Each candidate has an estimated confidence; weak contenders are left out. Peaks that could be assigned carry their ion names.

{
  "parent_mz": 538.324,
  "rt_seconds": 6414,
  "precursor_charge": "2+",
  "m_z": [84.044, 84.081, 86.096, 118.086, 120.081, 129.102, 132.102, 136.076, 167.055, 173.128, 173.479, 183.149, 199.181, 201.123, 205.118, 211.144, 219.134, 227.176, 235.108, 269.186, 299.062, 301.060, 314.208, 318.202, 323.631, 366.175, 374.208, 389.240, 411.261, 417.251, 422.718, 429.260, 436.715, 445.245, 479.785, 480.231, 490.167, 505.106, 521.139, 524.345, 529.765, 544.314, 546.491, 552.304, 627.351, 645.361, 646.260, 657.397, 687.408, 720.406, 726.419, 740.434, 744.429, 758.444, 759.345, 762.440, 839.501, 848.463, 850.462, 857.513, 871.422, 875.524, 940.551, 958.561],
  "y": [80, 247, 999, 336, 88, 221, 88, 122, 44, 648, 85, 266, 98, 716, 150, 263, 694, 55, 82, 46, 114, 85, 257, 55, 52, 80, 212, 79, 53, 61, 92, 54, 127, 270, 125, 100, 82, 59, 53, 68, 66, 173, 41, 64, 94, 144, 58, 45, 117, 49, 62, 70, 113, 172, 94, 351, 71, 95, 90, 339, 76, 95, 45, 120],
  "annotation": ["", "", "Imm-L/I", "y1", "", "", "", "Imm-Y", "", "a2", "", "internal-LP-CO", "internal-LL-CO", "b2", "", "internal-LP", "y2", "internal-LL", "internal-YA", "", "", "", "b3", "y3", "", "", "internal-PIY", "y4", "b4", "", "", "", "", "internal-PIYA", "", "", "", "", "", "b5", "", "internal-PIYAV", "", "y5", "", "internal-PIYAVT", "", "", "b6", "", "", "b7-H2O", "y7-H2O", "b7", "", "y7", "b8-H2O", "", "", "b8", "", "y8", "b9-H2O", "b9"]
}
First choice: SLLPIYAVTV
ID confidence: 99%
Modified residues: none
Intensity explained: 71%
Bond coverage: 8 of 9
Protein match: Gamma-secretase subunit APH-1A (APH1A, Q96BI3)
Protein's organism: Homo sapiens

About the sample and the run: Derived from Homo sapiens. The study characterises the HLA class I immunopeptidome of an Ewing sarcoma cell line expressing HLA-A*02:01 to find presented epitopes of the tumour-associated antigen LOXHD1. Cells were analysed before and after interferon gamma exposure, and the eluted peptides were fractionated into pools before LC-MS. The sample: run type: fraction series; strain: SK-N-MC expressing HLA-A*02:01; material: cells; health: Ewing sarcoma; treatment: interferon gamma; dose: 100 IU/mL; time: 24 h; extract: HLA class I peptides (bb7.2 immunoprecipitation); fraction: 6. The experiment did not involve protease digestion of the sample. Fragmentation: HCD; instrument: Orbitrap Fusion.